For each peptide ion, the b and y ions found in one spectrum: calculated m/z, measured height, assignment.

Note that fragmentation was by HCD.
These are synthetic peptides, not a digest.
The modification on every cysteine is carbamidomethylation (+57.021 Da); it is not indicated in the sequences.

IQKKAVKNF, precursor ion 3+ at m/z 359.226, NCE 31
• 166.086(100) = y1
• 242.150(26) = b2
• 280.129(47) = y2
• 408.224(63) = y3
• 417.763(18) = y7(2+)
• 507.293(28) = y4
• 578.330(25) = y5
• 706.425(45) = y6

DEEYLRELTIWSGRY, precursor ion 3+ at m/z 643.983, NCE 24
• 182.081(4) = y1
• 241.622(1) = y4(2+)
• 245.077(31) = b2
• 334.661(28) = y5(2+)
• 338.182(1) = y2
• 374.119(16) = b3
• 391.203(17) = y6(2+)
• 395.204(25) = y3
• 403.688(2) = b6(2+)
• 441.727(4) = y7(2+)
• 468.209(10) = b7(2+)
• 482.236(57) = y4
• 498.269(1) = y8(2+)
• 524.751(8) = b8(2+)
• 537.183(4) = b4
• 562.790(1) = y9(2+)
• 575.275(30) = b9(2+)
• 631.817(5) = b10(2+)
• 640.841(9) = y10(2+)
• 650.267(2) = b5
• 668.315(100) = y5
• 697.383(14) = y11(2+)
• 724.856(5) = b11(2+)
• 768.372(2) = b12(2+)
• 778.915(20) = y12(2+)
• 781.399(19) = y6
• 806.368(2) = b6
• 843.436(30) = y13(2+)
• 874.934(2) = b14(2+)
• 882.447(16) = y7
• 935.411(10) = b7
• 995.531(1) = y8
• 1048.495(8) = b8
• 1124.573(1) = y9
• 1149.542(18) = b9
• 1262.626(16) = b10

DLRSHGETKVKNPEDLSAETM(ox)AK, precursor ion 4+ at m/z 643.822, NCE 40
• 147.113(87) = y1
• 218.150(62) = y2
• 229.118(24) = b2
• 298.141(9) = y5(2+)
• 305.159(55) = b5(2+)
• 333.670(67) = b6(2+)
• 365.185(38) = y3
• 385.219(49) = b3
• 398.191(100) = b7(2+)
• 417.898(17) = b11(3+)
• 448.715(37) = b8(2+)
• 455.913(25) = b12(3+)
• 466.233(75) = y4
• 472.251(28) = b4
• 512.762(62) = b9(2+)
• 531.278(97) = b14(3+)
• 562.296(72) = b10(2+)
• 569.620(31) = b15(3+)
• 595.276(63) = y5
• 609.310(67) = b5
• 626.344(40) = b11(2+)
• 666.313(100) = y6
• 666.332(100) = b6
• 683.365(61) = b12(2+)
• 753.345(95) = y7
• 795.374(69) = b7
• 853.926(19) = b15(2+)
• 866.429(17) = y8
• 896.422(43) = b8
• 910.469(14) = b16(2+)
• 981.456(23) = y9
• 1024.517(24) = b9
• 1123.585(17) = b10

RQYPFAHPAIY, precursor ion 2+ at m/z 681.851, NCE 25
• 182.081(10) = y1
• 285.167(1) = b2
• 295.165(9) = y2
• 366.202(1) = y3
• 382.198(1) = b6(2+)
• 448.230(3) = b3
• 450.727(31) = b7(2+)
• 463.255(41) = y4
• 499.254(10) = b8(2+)
• 534.772(100) = b9(2+)
• 545.283(1) = b4
• 591.314(89) = b10(2+)
• 600.314(6) = y5
• 671.351(1) = y6
• 692.352(2) = b5
• 763.389(17) = b6
• 900.448(69) = b7
• 915.472(2) = y8
• 1068.537(1) = b9
• 1078.536(1) = y9
• 1206.594(1) = y10

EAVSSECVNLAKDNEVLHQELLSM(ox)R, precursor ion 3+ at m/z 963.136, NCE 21
• 175.119(15) = y1
• 201.087(91) = b2
• 300.155(46) = b3
• 387.187(19) = b4
• 409.186(49) = y3
• 515.261(69) = y8(2+)
• 522.270(25) = y4
• 571.803(32) = y9(2+)
• 621.337(23) = y10(2+)
• 635.354(33) = y5
• 742.880(49) = y12(2+)
• 764.397(43) = y6
• 800.393(28) = y13(2+)
• 823.870(35) = b15(2+)
• 862.361(18) = b8
• 864.441(49) = y14(2+)
• 892.456(70) = y7
• 899.959(56) = y15(2+)
• 929.946(31) = b17(2+)
• 956.501(30) = y16(2+)
• 998.476(63) = b18(2+)
• 1013.523(72) = y17(2+)
• 1029.515(65) = y8
• 1062.505(25) = b19(2+)
• 1089.488(18) = b10
• 1127.026(27) = b20(2+)
• 1142.599(23) = y9
• 1143.073(45) = y19(2+)
• 1183.568(15) = b21(2+)
• 1207.594(48) = y20(2+)
• 1240.110(30) = b22(2+)
• 1251.110(59) = y21(2+)
• 1294.626(100) = y22(2+)

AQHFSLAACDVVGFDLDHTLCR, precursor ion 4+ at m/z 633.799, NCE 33
• 175.119(41) = y1
• 335.150(14) = y2
• 337.162(22) = b3
• 343.674(13) = y5(2+)
• 378.195(10) = b7(2+)
• 401.187(13) = y6(2+)
• 448.234(24) = y3
• 457.729(10) = y7(2+)
• 484.230(20) = b4
• 515.243(21) = y8(2+)
• 549.281(45) = y4
• 571.262(22) = b5
• 588.777(25) = y9(2+)
• 617.288(100) = y10(2+)
• 666.822(79) = y11(2+)
• 684.346(21) = b6
• 686.340(56) = y5
• 755.383(36) = b7
• 801.367(38) = y6
• 826.421(29) = b8
• 914.451(19) = y7
• 1029.478(24) = y8
• 1101.478(15) = b10
• 1176.547(9) = y9
• 1233.568(30) = y10

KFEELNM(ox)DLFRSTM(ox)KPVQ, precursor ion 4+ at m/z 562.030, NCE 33
• 147.076(100) = y1
• 246.145(4) = y2
• 276.171(6) = b2
• 343.198(21) = y3
• 405.213(9) = b3
• 454.713(5) = b7(2+)
• 471.293(5) = y4
• 481.758(5) = y8(2+)
• 495.579(3) = y12(3+)
• 534.256(24) = b4
• 555.292(59) = y9(2+)
• 571.288(4) = y14(3+)
• 611.834(32) = y10(2+)
• 618.328(4) = y5
• 647.340(23) = b5
• 657.317(7) = y16(3+)
• 669.348(40) = y11(2+)
• 700.348(2) = b17(3+)
• 742.865(14) = y12(2+)
• 761.383(14) = b6
• 799.887(5) = y13(2+)
• 1023.445(4) = b8

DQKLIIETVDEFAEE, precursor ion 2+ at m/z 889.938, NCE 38
• 148.060(76) = y1
• 244.093(46) = b2
• 277.103(10) = y2
• 372.188(42) = b3
• 471.269(8) = b8(2+)
• 485.272(100) = b4
• 598.356(73) = b5
• 711.440(30) = b6
• 840.483(23) = b7
• 941.530(17) = b8
• 1040.599(8) = b9
• 1155.626(21) = b10
• 1284.668(15) = b11

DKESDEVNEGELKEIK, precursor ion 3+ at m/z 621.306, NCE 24
• 147.113(19) = y1
• 244.129(26) = b2
• 260.197(47) = y2
• 315.713(5) = y5(2+)
• 373.172(18) = b3
• 389.239(5) = y3
• 408.745(11) = y7(2+)
• 459.196(4) = b8(2+)
• 460.204(5) = b4
• 473.266(6) = y8(2+)
• 517.334(6) = y4
• 523.717(7) = b9(2+)
• 530.288(22) = y9(2+)
• 575.231(11) = b5
• 579.822(9) = y10(2+)
• 630.419(8) = y5
• 644.343(15) = y11(2+)
• 701.857(11) = y12(2+)
• 704.273(19) = b6
• 737.339(4) = b13(2+)
• 745.373(56) = y13(2+)
• 759.461(4) = y6
• 801.860(56) = b14(2+)
• 803.342(17) = b7
• 809.894(100) = y14(2+)
• 816.483(25) = y7
• 858.402(10) = b15(2+)
• 917.385(9) = b8
• 945.525(9) = y8
• 1046.427(5) = b9
• 1059.568(10) = y9

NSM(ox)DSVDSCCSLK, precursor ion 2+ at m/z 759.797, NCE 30
• 147.113(10) = y1
• 202.082(11) = b2
• 260.197(3) = y2
• 347.229(12) = y3
• 349.118(12) = b3
• 464.145(7) = b4
• 507.260(11) = y4
• 551.177(3) = b5
• 659.260(8) = y11(2+)
• 667.290(15) = y5
• 702.776(6) = y12(2+)
• 754.322(42) = y6
• 869.349(100) = y7
• 968.418(33) = y8
• 1055.450(46) = y9
• 1170.477(54) = y10
• 1317.512(8) = y11

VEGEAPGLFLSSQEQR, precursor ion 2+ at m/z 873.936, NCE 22
• 175.119(3) = y1
• 229.118(10) = b2
• 286.140(2) = b3
• 303.178(4) = y2
• 415.182(12) = b4
• 486.219(41) = b5
• 560.279(3) = y4
• 631.330(55) = y11(2+)
• 647.311(9) = y5
• 666.849(29) = y12(2+)
• 734.343(19) = y6
• 753.378(14) = b8
• 759.881(19) = y14(2+)
• 824.402(6) = y15(2+)
• 847.427(20) = y7
• 900.446(9) = b9
• 994.495(22) = y8
• 1013.530(9) = b10
• 1107.579(4) = y9
• 1164.601(6) = y10
• 1261.654(100) = y11
• 1332.691(12) = y12
• 1444.695(3) = b14
• 1518.755(5) = y14

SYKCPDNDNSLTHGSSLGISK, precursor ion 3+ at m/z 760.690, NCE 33
• 147.113(40) = y1
• 234.145(84) = y2
• 251.103(11) = b2
• 379.198(13) = b3
• 404.250(27) = y4
• 443.243(27) = y9(2+)
• 539.228(100) = b4
• 650.846(14) = y13(2+)
• 748.420(74) = y8
• 765.381(26) = y15(2+)
• 822.895(13) = y16(2+)
• 871.421(71) = y17(2+)
• 885.479(36) = y9
• 951.437(29) = y18(2+)
• 986.527(35) = y10
• 1099.611(13) = y11

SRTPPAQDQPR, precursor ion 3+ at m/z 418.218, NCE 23
• 175.119(8) = y1
• 221.624(22) = b4(2+)
• 258.132(3) = y4(2+)
• 270.150(50) = b5(2+)
• 272.172(32) = y2
• 305.669(54) = b6(2+)
• 322.162(16) = y5(2+)
• 345.188(18) = b3
• 369.698(31) = b7(2+)
• 400.230(33) = y3
• 406.206(10) = y7(2+)
• 427.212(14) = b8(2+)
• 442.241(9) = b4
• 454.733(4) = y8(2+)
• 515.257(100) = y4
• 610.331(67) = b6
• 643.316(53) = y5
• 714.353(13) = y6
• 738.389(10) = b7